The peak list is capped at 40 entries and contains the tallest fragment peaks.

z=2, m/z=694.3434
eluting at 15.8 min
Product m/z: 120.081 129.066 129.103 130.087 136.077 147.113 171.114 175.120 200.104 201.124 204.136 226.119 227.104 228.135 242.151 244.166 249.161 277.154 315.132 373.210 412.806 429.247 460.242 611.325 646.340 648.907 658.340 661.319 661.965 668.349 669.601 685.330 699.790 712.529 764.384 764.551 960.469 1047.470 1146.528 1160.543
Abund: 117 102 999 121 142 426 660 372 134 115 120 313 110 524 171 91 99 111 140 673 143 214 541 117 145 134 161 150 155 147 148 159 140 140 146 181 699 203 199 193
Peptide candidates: {"LGAGEGGEASVSPEK": 0.99}
Modifications: none | Error: +6.9 ppm | Share of listed intensity explained: 51% | Bond coverage: 7 of 14 | Source protein: Treacle protein (TCOF1, Q13428) | Location: 1367-1381 | Taxon: Homo sapiens | Order not fixed by the main ion series: L1-G2, G4-E5, G6-A9, S10-V11, P13-E14
Explained peaks: 147.113 y1, 373.210 y3, 460.242 y4, 646.340 y6, 960.469 y10, 1146.528 y12, 171.114 b2, 242.151 b3, 129.103 y1-H2O, 130.087 y1-NH3, 685.330 p-H2O²⁺, 315.132 GAGE internal

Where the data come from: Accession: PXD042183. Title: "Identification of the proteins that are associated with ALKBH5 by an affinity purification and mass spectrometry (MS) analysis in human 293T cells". The sample is from Homo sapiens. Sample details: strain: HEK293T; material: nuclear extract; genotype: overexpression of HA-tagged ALKBH5; treatment: anti-HA affinity purification (bait HA-ALKBH5); medium: DMEM with 10% fetal bovine serum; extract: anti-HA immunoprecipitate, in-gel. The proteins underwent trypsin digestion. Mass spectrometer Q Exactive, fragmentation HCD.